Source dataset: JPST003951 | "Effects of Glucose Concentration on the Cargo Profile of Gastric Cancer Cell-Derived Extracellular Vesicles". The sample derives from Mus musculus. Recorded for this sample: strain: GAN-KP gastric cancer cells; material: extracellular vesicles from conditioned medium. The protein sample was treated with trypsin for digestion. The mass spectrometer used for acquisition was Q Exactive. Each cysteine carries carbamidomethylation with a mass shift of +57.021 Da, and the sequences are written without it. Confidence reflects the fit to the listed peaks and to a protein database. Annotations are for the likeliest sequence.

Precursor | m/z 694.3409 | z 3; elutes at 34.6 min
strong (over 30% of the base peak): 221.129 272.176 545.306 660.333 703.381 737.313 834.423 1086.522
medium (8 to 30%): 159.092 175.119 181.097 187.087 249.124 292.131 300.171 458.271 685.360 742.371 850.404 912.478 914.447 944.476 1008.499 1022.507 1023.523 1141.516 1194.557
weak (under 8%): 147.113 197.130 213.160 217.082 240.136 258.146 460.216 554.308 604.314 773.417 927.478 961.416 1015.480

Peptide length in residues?
20 residues in total.

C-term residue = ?
Arginine (R)

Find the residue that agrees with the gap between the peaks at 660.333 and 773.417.
Observed 113.084, residue mass 113.084, matched to leucine or isoleucine (L/I).

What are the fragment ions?
660.33 y6, 545.31 y5, 221.13 y4-NH3^2+, 703.38 b7, 834.42 b8, 944.48 y9, 175.12 y1, 458.27 y4, 1194.56 b12, 773.42 y7, 604.31 b6, 217.08 int SE, 197.13 int PV

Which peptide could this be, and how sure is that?
KGSMISVMSSEGNIDSPVSR, 0.99